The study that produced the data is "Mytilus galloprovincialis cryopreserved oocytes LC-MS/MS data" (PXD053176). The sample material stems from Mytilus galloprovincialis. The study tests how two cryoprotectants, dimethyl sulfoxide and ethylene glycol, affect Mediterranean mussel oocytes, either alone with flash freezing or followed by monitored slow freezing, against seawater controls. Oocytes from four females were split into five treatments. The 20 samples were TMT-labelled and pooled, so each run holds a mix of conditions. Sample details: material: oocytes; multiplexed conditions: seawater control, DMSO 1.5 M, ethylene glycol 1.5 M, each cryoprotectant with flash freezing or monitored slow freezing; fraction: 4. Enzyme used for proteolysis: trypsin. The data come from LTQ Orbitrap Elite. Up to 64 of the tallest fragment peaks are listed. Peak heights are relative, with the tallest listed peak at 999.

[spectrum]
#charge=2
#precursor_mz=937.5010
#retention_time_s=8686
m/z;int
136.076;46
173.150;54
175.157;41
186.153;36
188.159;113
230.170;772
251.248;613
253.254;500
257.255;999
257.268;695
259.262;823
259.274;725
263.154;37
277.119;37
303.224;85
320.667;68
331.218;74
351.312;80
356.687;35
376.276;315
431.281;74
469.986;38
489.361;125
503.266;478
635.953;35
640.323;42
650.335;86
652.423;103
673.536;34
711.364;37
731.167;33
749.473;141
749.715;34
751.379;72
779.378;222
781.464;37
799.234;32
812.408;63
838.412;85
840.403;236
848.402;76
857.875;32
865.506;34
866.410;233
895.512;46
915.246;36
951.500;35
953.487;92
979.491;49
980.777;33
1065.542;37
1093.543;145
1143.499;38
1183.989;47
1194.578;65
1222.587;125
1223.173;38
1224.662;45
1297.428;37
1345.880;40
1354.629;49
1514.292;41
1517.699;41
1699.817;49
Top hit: [TMT6plex]-TGDFESLNEYLK[TMT6plex]
Certainty: 0.99
Matched intensity: 35% | Bond coverage: 10 of 11 | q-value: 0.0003 | From protein: Ion transport domain-containing protein (MGAL_10B009015, A0A8B6GIP7)
Ion assignments: 136.076 immonium Y, 230.170 intact tag, 303.224 a1, 331.218 b1, 376.276 y1, 489.361 y2, 503.266 b3, 650.335 b4, 652.423 y3, 751.379 a5, 779.378 b5, 781.464 y4, 838.412 a6, 848.402 b6-H2O, 866.410 b6, 895.512 y5, 951.500 a7, 979.491 b7, 1065.542 a8, 1093.543 b8, 1194.578 a9, 1222.587 b9, 1224.662 y8
Apparently also in the isolation window: [TMT6plex]-ASHDAEILLM[Oxidation]STDSINDPLYK[TMT6plex] (3+, m/z 936.49): 640.323 b4, 711.364 b5, 749.473 y4, 840.403 b6, 953.487 b7